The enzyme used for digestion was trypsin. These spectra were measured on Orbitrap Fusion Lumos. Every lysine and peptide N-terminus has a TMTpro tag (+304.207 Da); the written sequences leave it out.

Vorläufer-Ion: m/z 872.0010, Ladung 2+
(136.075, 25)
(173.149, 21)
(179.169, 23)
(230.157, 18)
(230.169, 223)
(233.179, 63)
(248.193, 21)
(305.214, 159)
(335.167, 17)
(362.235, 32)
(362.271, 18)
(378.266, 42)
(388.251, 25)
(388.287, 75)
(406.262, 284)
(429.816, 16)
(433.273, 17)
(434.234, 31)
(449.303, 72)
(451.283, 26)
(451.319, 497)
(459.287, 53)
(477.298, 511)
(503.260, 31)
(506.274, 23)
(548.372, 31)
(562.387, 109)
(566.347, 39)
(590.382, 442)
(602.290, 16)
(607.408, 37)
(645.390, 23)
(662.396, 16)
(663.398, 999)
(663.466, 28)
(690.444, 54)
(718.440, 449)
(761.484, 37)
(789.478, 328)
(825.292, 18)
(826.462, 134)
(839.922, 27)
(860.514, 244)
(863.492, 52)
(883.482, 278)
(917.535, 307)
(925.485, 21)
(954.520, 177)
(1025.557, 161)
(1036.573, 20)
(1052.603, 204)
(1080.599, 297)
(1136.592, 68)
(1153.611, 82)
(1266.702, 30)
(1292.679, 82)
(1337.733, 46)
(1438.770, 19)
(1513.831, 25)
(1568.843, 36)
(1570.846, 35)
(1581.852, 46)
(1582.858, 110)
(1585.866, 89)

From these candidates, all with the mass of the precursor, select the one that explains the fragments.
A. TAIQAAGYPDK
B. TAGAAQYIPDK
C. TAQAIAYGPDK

A.

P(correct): 0.99
Peak labels: y3 at 663.398 | b2 at 477.298 | y1 at 451.319 | b4 at 718.440 | b3 at 590.382 | b5 at 789.478 | b7 at 917.535 | b8 at 1080.599 | b1 at 406.262 | y5 at 883.482 | b6 at 860.514 | a8 at 1052.603 | y6 at 954.520 | y7 at 1025.557 | tag ion at 305.214 | y4 at 826.462 | a3 at 562.387 | b10 at 1292.679 | y8 at 1153.611 | a2 at 449.303 | y8-NH3 at 1136.592 | a4 at 690.444 | b2-H2O at 459.287 | prec-NH3++ at 863.492 | y10 at 1337.733 | a1 at 378.266 | y2 at 566.347 | a5 at 761.484 | y9 at 1266.702 | immonium Y at 136.075 | y3-H2O at 645.390